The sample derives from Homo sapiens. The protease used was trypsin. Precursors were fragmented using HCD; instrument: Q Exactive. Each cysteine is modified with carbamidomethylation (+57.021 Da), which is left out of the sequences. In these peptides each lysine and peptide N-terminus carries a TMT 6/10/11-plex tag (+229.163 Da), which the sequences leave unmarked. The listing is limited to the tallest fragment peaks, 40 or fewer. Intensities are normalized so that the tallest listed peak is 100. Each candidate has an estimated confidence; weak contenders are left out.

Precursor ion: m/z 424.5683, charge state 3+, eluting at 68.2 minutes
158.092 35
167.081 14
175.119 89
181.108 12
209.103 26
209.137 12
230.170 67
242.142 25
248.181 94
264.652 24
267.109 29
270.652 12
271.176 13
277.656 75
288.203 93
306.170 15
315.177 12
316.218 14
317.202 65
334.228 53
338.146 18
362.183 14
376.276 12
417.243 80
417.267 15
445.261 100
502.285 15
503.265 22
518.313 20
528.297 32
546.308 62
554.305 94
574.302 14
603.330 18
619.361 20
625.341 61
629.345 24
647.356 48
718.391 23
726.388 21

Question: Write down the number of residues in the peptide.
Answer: 9 residues long.

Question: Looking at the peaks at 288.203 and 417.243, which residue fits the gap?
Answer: The observed gap, 129.040, agrees with the residue mass of glutamate (E), 129.043.

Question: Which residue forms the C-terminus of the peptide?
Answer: That is arginine (R).

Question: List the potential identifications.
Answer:
  SQTTAHELR	very strong

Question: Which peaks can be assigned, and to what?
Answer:
- y1-NH3, 158.092
- y1, 175.119
- internal AH-CO, 181.108
- internal AH, 209.103
- cleaved tag, 230.170
- internal HE, 267.109
- y2-NH3, 271.176
- y4(2+), 277.656
- y2, 288.203
- b1, 317.202
- internal AHE, 338.146
- y3, 417.243
- a2, 417.267
- b2, 445.261
- a3, 518.313
- b3-H2O, 528.297
- b3, 546.308
- y4, 554.305
- a4, 619.361
- y5, 625.341
- b4-H2O, 629.345
- b4, 647.356
- b5, 718.391
- y6, 726.388